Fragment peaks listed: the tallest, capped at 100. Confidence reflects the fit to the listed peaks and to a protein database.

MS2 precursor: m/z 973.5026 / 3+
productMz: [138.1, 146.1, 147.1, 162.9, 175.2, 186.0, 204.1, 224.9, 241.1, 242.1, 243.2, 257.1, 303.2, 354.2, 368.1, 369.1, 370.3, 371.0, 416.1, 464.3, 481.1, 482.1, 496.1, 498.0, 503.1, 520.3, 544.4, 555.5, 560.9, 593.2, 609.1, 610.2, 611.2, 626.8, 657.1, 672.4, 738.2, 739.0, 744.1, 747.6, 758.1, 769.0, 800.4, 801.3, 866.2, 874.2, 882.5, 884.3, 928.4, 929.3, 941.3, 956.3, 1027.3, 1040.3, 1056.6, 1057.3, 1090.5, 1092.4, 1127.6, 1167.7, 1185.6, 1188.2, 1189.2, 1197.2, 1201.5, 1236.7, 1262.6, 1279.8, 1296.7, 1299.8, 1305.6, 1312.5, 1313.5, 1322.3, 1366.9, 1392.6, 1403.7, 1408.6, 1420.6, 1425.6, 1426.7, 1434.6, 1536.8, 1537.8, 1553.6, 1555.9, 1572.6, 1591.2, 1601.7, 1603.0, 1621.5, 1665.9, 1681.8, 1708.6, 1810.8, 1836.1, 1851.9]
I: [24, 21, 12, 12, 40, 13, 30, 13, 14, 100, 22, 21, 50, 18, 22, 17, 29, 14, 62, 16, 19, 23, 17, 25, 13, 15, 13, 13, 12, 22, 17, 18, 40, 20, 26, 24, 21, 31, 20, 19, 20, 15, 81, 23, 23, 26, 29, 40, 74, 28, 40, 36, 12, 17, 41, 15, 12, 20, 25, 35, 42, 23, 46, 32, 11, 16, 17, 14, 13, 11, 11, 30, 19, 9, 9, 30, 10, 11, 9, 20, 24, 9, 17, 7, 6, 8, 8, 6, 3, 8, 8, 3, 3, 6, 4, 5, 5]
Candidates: {"LQLQQQQNQQQQLQQQQQQQLQR": 0.99}
Elemental formula: C119H200N44O42
Theoretical neutral mass: 2917.4867 Da
Precursor mass error: -0.2 ppm
Intensity explained: 37%
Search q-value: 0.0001
Observed mass: 2917.486 Da
Residues the ladder does not order: L3-Q5, Q7-Q10
Explained peaks: y1 at 175.2, b2 at 242.1, y2 at 303.2, y3 at 416.1, y4 at 544.4, b5-H2O or y9++ at 593.2, b5 at 611.2, y5 at 672.4, b12-H2O++ at 738.2, b12++ at 747.6, y6 at 800.4, y6 isotope at 801.3, y7 at 928.4, y7 isotope at 929.3, y8 at 1056.6, y17++ at 1090.5, b19++ at 1188.2, b21-H2O++ at 1299.8, y10 at 1312.5, y10 isotope at 1313.5, y22++ at 1403.7, y11 at 1425.6, y12 at 1553.6, y13 at 1681.8

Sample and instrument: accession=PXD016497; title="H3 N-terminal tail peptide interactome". Organism of origin: Xenopus laevis. Sample details: material: egg extract; extract: biotinylated H3.3 N-terminal tail peptide pull-down, streptavidin beads. Enzymatic digestion was performed using trypsin. Instrument: Orbitrap Fusion, HCD. Low-resolution MS/MS; allow 0.5 m/z on fragment masses.